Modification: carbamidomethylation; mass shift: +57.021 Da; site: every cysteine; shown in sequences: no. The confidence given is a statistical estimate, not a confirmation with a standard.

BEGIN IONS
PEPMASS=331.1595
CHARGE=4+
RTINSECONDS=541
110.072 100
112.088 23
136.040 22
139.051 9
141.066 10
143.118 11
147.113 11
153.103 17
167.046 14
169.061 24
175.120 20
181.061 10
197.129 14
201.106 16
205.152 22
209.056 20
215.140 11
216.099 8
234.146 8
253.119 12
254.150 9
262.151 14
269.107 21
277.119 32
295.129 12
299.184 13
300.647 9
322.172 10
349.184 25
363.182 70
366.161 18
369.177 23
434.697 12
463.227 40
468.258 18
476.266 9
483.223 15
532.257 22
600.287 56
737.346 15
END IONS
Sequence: NELPMHHNSSR - 0.99
Theoretical neutral mass: 1320.5993 Da
Error: +7.2 ppm
Explained intensity: 48%
Protein match: Centromere protein C (CENPC, Q03188)
Position in protein: 548-558
Organism: Homo sapiens
Neutral mass: 1320.609 Da
Residues the ladder does not order: N1-L3
Assigned peaks: H immonium = 110.072; R-NH3 immonium = 112.088; y1 = 175.120; a2 = 216.099; y2 = 262.151; internal MH = 269.107; y5++ = 300.647; y3 = 349.184; internal PMH = 366.161; y6++ = 369.177; y7++ = 434.697; y4 = 463.227; y8++ = 483.223; y5 = 600.287; y6 = 737.346

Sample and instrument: The sample was obtained from Homo sapiens. Experimental condition: strain: U2OS; material: cells; method: Q Exactive HF; fraction: F1. The peptides result from digestion with trypsin. The fragmentation method was HCD.